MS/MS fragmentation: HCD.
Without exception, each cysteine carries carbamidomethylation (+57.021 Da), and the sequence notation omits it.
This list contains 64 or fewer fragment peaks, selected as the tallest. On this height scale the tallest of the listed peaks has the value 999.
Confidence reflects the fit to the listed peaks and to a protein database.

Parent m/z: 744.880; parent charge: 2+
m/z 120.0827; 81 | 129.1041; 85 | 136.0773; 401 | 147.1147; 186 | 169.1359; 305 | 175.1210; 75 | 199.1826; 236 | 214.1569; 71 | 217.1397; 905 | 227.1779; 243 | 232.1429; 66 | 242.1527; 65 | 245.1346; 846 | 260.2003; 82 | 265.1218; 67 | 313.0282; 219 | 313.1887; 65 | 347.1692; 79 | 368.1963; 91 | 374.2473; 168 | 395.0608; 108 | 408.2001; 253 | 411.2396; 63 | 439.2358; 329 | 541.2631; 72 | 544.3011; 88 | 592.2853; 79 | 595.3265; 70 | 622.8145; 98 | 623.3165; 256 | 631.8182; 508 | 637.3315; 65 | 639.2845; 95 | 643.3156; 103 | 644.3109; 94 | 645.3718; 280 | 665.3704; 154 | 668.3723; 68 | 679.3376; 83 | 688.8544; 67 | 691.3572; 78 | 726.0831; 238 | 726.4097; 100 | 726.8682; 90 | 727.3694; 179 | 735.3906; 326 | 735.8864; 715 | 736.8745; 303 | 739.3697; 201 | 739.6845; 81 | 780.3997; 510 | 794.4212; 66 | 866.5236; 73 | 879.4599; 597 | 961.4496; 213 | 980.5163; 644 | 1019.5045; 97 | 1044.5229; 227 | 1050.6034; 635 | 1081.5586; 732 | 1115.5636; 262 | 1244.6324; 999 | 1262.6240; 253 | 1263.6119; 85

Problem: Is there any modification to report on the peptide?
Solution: The answer is no.

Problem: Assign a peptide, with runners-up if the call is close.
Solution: IMYTTVDANGYLK [confident]

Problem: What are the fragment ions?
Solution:
1244.6324  y11
217.1397  a2
245.1346  b2
1081.5586  y10
980.5163  y9
879.4599  y8
780.3997  y7
136.0773  imm. Y
408.2001  b3
147.1147  y1
665.3704  y6
622.8145  y11++
129.1041  y1-H2O
679.3376  y12-H2O++
260.2003  y2
592.2853  b5-H2O
691.3572  b6-H2O
265.1218  int. YT

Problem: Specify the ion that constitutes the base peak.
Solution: That peak, m/z 1244.6324, is y11: the last 11 residues (YTTVDANGYLK), charge 1+.

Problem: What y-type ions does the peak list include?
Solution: y1, y2, y6, y7, y8, y9, y10 and y11.